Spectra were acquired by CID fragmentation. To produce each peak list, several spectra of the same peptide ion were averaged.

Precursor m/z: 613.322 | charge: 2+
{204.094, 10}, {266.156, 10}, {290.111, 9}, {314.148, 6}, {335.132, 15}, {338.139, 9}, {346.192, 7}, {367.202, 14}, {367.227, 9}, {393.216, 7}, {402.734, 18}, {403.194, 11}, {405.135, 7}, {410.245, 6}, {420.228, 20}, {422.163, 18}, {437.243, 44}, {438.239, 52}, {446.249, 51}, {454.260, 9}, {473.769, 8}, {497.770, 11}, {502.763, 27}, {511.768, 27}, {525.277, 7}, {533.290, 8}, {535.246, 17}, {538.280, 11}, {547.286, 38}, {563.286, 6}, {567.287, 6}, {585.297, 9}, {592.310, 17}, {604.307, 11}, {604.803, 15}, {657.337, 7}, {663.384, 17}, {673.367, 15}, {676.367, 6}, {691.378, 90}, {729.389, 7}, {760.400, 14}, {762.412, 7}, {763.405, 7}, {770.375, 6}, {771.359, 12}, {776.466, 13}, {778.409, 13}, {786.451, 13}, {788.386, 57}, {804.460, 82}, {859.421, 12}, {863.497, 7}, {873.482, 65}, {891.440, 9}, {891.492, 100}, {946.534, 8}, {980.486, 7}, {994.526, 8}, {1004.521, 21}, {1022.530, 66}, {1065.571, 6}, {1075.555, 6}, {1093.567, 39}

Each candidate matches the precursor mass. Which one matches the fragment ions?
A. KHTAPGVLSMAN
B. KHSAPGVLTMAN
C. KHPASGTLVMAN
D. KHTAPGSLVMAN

Select A (KHTAPGVLSMAN).

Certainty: 0.99
Peaks accounted for:
204.094 → y2
335.132 → y3
422.163 → y4
535.246 → y5
788.386 → y8
859.421 → y9
266.156 → b2
367.202 → b3
438.239 → b4
592.310 → b6
691.378 → b7
346.192 → b7 2+
804.460 → b8
402.734 → b8 2+
891.492 → b9
446.249 → b9 2+
1022.530 → b10
511.768 → b10 2+
1093.567 → b11
547.286 → b11 2+
405.135 → y4-NH3
770.375 → y8-H2O
771.359 → y8-NH3
420.228 → b4-H2O
673.367 → b7-H2O
786.451 → b8-H2O
873.482 → b9-H2O
437.243 → b9-H2O 2+
1004.521 → b10-H2O
502.763 → b10-H2O 2+
1075.555 → b11-H2O
538.280 → b11-H2O 2+
410.245 → a4
663.384 → a7
776.466 → a8
863.497 → a9
994.526 → a10
1065.571 → a11
604.307 → precursor-H2O 2+
604.803 → precursor-NH3 2+
290.111 → int. SMA
367.227 → int. PGVL
403.194 → int. LSMA
454.260 → int. PGVLS
585.297 → int. PGVLSM